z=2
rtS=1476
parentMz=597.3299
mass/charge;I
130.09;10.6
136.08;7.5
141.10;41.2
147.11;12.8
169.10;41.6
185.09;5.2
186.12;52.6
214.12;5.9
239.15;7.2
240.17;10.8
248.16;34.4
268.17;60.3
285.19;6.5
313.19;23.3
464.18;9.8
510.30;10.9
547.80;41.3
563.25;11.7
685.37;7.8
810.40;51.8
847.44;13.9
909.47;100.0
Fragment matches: y1 +K 147.11, y2 +T 248.16, y4 +YV 510.30, y7 +GNE 810.40, y8 +V 909.47, y9²⁺ +K(+57.02) 547.80, b2 +VK(+57.02) 285.19, b7 847.44, y1-NH3 130.09, b2-NH3 268.17, internal-GNEY 464.18, imm(Y) 136.08
Best candidate: VK(+57.02)VGNEYVTK, probability 0.60 / (+57.02)-VKVGNEYVTK, probability 0.30
The site of the modification is ambiguous.
Neutral mass: 1192.645 Da

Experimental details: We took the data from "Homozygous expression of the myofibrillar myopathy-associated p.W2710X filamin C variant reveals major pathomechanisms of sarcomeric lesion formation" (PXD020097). The sample comes from Mus musculus. Recorded for this sample: material: soleus muscle fiber sarcoplasm, laser-microdissected; extract: tryptic digest. Proteolysis was carried out with trypsin. The peptides were measured on Q Exactive.